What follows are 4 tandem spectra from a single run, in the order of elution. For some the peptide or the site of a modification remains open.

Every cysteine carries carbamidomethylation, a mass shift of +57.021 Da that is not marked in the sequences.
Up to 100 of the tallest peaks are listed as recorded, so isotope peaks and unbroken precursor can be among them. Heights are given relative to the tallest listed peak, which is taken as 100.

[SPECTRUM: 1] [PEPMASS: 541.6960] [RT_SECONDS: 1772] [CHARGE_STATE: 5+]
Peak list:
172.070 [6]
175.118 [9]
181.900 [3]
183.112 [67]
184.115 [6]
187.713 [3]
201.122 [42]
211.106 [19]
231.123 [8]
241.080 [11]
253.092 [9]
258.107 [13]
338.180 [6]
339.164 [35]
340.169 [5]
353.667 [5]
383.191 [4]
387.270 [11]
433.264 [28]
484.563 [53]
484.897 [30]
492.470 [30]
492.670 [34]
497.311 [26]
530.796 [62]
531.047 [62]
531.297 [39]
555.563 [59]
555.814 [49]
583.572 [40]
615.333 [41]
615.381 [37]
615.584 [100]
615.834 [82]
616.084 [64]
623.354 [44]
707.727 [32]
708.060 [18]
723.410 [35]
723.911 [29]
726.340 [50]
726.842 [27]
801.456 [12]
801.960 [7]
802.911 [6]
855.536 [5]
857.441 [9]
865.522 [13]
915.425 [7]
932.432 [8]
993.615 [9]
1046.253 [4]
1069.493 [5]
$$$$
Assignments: 175.118 = y1 +R, 387.270 = y3 +IV, 615.381 = y5 +EV, 865.522 = y7 +HI, 433.264 = y7++, 993.615 = y8 +K, 497.311 = y8++, 623.354 = y10++ +HD, 723.410 = y12++ +SI, 801.456 = y14++ +GV, 211.106 = b2-H2O, 339.164 = b3-H2O, 201.122 = a2, 338.180 = SIH internal, 340.169 = b3-H2O isotope, 723.911 = y12++ isotope, 801.960 = y14++ isotope
Best match: EVQEVYRAQGVSIHDKHIEVIVR
Confidence in the match: fairly confident
Close rivals: none
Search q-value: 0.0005
Stretches of unproven order: E1-Q9, G10-V11, S12-I13, H14-D15, H17-I18, E19-V20, I21-V22

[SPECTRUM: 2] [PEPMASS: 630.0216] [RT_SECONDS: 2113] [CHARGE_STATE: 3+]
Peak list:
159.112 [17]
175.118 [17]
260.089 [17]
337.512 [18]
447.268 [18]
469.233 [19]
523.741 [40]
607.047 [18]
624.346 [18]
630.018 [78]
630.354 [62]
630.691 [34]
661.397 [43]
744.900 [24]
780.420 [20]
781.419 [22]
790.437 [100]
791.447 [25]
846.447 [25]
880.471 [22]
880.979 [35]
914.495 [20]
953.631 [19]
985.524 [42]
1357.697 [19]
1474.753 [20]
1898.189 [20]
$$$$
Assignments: 175.118 = y1 +R, 661.397 = y6, 790.437 = y7 +E, 744.900 = y14++, 780.420 = y15++ +A, 880.471 = y17++ +TV, 914.495 = b9, 985.524 = b10 +A, 624.346 = parent-NH3+++, 630.018 = parent+++, 630.354 = parent+++ isotope, 630.691 = parent+++ 2nd isotope, 791.447 = y7 isotope, 880.979 = y17++ isotope
Best match: KTVAANLTDALEGSTLKR
Confidence in the match: fairly confident
Close rivals: none
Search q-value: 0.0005
Stretches of unproven order: T2-V3, A5-D9, G13-K17

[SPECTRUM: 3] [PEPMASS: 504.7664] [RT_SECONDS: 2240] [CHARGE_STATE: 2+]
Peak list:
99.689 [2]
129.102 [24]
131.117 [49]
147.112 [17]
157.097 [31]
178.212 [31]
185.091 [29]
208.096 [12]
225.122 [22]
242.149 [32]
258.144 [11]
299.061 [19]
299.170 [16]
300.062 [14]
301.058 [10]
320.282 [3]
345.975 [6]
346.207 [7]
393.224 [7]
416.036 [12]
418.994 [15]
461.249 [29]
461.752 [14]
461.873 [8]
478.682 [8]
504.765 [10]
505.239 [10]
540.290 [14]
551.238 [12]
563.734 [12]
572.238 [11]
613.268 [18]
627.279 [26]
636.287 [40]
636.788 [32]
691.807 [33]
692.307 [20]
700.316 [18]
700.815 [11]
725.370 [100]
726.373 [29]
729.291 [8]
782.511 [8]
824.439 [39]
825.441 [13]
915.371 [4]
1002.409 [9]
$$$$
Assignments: 393.224 = y3 +FAR, 540.290 = y4 +F, 725.370 = y6 +GQ, 824.439 = y7 +V, 461.249 = y8++ +P, 185.091 = b2 +SP, 157.097 = a2, 504.765 = parent++, 461.752 = y8++ isotope, 726.373 = y6 isotope, 825.441 = y7 isotope
Best match: SPVGQFFAR
Confidence in the match: confident
Close rivals: none
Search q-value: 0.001
Stretches of unproven order: G4-Q5, F7-R9

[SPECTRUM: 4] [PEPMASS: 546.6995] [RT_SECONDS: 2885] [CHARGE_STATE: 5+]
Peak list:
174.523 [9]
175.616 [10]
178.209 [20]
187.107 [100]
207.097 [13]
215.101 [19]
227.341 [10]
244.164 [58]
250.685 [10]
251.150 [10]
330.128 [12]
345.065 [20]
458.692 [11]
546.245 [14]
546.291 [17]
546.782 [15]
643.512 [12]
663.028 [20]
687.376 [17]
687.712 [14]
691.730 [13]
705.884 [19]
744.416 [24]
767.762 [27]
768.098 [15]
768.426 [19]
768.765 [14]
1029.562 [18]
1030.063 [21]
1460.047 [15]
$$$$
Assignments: 244.164 = y2 +PK, 767.762 = y23+++, 215.101 = b2 +DV, 330.128 = b3 +D, 187.107 = a2, 251.150 = LH internal, 768.098 = y23+++ isotope, 768.426 = y23+++ 2nd isotope, 768.765 = y23+++ 3rd isotope
Best match: DVDVAGTAVGRGELVVLHIAGANRDPK
Confidence in the match: tentative
Close rivals: none

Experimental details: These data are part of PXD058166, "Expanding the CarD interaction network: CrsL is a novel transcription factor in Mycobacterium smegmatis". Species of origin: Mycolicibacterium smegmatis. The proteins underwent trypsin digestion. Spectra from Orbitrap Fusion Lumos, fragmentation method HCD.